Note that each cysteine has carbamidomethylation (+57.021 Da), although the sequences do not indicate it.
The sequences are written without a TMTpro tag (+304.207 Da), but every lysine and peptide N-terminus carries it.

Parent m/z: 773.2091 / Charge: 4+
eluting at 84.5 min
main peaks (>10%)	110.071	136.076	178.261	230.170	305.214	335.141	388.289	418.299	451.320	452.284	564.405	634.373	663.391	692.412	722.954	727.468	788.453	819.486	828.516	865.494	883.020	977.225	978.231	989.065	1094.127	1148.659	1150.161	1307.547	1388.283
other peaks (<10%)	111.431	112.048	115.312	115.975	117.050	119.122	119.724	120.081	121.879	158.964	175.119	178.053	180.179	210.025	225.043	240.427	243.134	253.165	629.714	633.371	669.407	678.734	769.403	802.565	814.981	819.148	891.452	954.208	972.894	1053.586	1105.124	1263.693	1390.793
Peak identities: 634.37 b3, 819.49 y15³⁺, 451.32 y1, 564.41 y2, 788.45 b15³⁺, 305.21 cleaved tag, 883.02 y9²⁺, 663.39 b9²⁺, 727.47 y3, 418.30 b1, 136.08 imm. Y, 1094.13 y13²⁺, 452.28 b5²⁺, 989.07 y11²⁺, 828.52 y4, 678.73 b12³⁺, 120.08 imm. F, 629.71 b11³⁺
Match: LTDIRPIPDKEFVETYIK (99%)
Modifications: only the fixed ones
Error: +2.5 ppm
Bond coverage: 11 of 17
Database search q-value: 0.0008
Protein's organism: Mus musculus
Residues the ladder does not order: T2-D3, I4-R5, P6-I7, P8-D9, K10-E11, V13-E14

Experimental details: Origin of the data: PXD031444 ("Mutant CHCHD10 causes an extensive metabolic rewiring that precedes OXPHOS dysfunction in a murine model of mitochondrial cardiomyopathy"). The sample analysed here came from Mus musculus. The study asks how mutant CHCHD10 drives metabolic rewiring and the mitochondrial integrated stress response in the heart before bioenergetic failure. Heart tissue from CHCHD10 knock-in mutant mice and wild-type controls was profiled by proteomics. Experimental condition: material: heart. Enzymatic digestion was performed using trypsin. Instrument: Orbitrap Fusion Lumos (fragmentation by HCD).